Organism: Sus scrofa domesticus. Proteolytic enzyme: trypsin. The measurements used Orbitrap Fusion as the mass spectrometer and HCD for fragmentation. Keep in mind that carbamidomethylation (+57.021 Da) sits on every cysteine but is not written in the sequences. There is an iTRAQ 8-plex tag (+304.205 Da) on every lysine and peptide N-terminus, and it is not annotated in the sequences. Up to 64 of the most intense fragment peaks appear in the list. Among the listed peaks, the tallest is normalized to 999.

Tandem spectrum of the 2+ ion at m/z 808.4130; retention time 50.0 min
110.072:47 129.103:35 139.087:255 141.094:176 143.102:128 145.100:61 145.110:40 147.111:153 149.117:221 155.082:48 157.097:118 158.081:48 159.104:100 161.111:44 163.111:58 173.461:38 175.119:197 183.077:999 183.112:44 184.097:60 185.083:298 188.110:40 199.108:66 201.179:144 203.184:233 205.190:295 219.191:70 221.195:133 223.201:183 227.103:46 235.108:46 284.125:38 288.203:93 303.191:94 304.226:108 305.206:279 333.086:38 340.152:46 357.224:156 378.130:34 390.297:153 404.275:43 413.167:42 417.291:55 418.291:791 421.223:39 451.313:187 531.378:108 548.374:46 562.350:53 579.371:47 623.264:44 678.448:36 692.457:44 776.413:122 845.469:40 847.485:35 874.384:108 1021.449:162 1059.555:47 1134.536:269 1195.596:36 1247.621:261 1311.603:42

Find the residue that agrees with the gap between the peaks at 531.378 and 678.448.
The difference is 147.070, which corresponds to phenylalanine (F), residue mass 147.068.

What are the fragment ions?
175.119  y1
357.224  y3-CH4SO
390.297  a1
418.291  b1
421.223  y3
531.378  b2
678.448  b3
776.413  precursor-CH4SO²⁺
874.384  y8-CH4SO
1021.449  y9-CH4SO
1134.536  y10-CH4SO
1195.596  b8

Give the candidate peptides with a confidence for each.
ILFGQCGDVM(ox)R
How sure: confident

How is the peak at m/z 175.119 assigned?
m/z 175.119 represents y1, namely the last residue (R), charge 1+.

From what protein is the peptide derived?
Myosin light chain 6B (MYL6B, A0A8D0SAV9), residues 100 to 110; the same sequence is also encoded elsewhere (other genes: 1).

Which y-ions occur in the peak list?
y1 and y3.